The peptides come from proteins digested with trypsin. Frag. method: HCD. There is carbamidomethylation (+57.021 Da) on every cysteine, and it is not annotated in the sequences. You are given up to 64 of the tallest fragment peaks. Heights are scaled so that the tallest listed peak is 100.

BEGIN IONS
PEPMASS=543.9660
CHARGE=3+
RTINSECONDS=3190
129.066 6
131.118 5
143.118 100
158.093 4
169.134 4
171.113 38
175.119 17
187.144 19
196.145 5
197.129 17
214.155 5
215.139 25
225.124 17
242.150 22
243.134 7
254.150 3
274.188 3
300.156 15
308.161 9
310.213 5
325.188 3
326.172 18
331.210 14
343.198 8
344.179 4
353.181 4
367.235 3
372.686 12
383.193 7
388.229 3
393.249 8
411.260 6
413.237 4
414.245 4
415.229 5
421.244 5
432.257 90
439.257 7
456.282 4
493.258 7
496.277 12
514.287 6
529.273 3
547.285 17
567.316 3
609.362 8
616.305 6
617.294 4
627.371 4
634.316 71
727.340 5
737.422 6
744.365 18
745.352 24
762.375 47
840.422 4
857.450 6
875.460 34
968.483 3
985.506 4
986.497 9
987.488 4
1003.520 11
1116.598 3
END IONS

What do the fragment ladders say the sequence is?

Precursor m/z = 543.9660, charge = 3+, neutral mass = 1628.876 Da.

y ladder from the C-terminus, baseline water + proton = 19.018:
y1 175.119: +156.101 = R
y2 274.188: +99.069 = V
y3 331.210: +57.022 = G
y4 432.257: +101.047 = T
y5 547.285: +115.028 = D
y6 634.316: +87.031 = S
y7 762.375: +128.059 = Q
y8 875.460: +113.085 = L/I
y9 1003.520: +128.060 = Q
y10 1116.598: +113.078 = L/I
Subtract the last y ion from the whole peptide (MH+): 513.29 = a gap, left open

The b-ion series, read from the N-terminus, with a start of 1.007 (one proton):
b2 171.113: +170.106 = a gap consistent with A + V, or G + L/I
b3 300.156: +129.043 = E
b4 413.237: +113.081 = L/I
b5 514.287: +101.050 = T
b6 627.371: +113.084 = L/I

Result: <gap 170.106>ELTLQLQSDTGVR, incomplete where a mass is shown. Leu and Ile weigh the same, so both are written L.

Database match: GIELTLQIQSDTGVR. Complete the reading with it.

170.106 Da is GI, whose residues add up to 170.106.
Total: 1628.873 Da calculated, 1628.876 Da from the precursor.

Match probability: 99%
Ion assignments: 175.119 (y1), 274.188 (y2), 331.210 (y3), 432.257 (y4), 547.285 (y5), 634.316 (y6), 762.375 (y7), 875.460 (y8), 1003.520 (y9), 1116.598 (y10), 171.113 (b2), 300.156 (b3), 413.237 (b4), 514.287 (b5), 627.371 (b6), 158.093 (y1-NH3), 414.245 (y4-H2O), 415.229 (y4-NH3), 529.273 (y5-H2O), 616.305 (y6-H2O), 617.294 (y6-NH3), 744.365 (y7-H2O), 745.352 (y7-NH3), 372.686 (y7-H2O++), 857.450 (y8-H2O), 985.506 (y9-H2O), 986.497 (y9-NH3), 493.258 (y9-H2O++), 496.277 (b5-H2O), 609.362 (b6-H2O), 737.422 (b7-H2O), 143.118 (a2), 187.144 (LT-CO internal), 197.129 (LT-H2O internal), 214.155 (LQ-CO internal), 215.139 (LT internal), 225.124 (IE-H2O internal), 242.150 (LQ internal), 243.134 (IE internal), 325.188 (TLQ-H2O internal), 343.198 (TLQ internal), 456.282 (LTLQ internal)